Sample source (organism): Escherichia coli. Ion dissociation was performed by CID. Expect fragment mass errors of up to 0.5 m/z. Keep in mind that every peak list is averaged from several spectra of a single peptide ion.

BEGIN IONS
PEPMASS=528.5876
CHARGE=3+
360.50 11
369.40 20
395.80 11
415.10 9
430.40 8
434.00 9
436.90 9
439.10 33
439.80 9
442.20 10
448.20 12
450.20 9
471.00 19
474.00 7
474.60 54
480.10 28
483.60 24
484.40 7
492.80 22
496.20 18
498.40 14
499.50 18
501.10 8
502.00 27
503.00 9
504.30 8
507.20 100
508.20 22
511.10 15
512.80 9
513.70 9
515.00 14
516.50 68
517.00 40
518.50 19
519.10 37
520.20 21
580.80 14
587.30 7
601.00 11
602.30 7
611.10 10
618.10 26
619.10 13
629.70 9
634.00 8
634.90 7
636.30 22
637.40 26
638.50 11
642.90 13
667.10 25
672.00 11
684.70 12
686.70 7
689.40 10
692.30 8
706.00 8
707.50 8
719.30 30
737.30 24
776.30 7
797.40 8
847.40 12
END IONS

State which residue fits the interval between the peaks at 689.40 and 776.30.
For a gap of 86.90, the match is serine (S), with residue mass 87.03.

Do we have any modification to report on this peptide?
Yes, the following: oxidation on M14.

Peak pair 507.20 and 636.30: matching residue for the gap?
Subtraction gives 129.10, which matches the residue mass of glutamate (E) (129.04).

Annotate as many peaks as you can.
y3+	450.20
y4+	507.20
y5+	636.30
y6+	737.30
y8++	448.20
y9++	483.60
b5+	519.10
b7+	689.40
b8+	776.30
b9+	847.40
b10++	474.60
y6-H2O+ or y13-H2O++	719.30
y4+ isotope	508.20

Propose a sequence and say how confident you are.
AGYNLVASATEGQM[+15.9949]R [99%]

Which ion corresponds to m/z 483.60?
m/z 483.60 is assigned as y9++, that is, the last 9 residues (ASATEGQMR), charge 2+.

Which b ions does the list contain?
b5, b7, b8, b9 and b10.

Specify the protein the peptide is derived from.
D-alanyl-D-alanine carboxypeptidase DacA (dacA, P0AEB2), residues 249 to 263.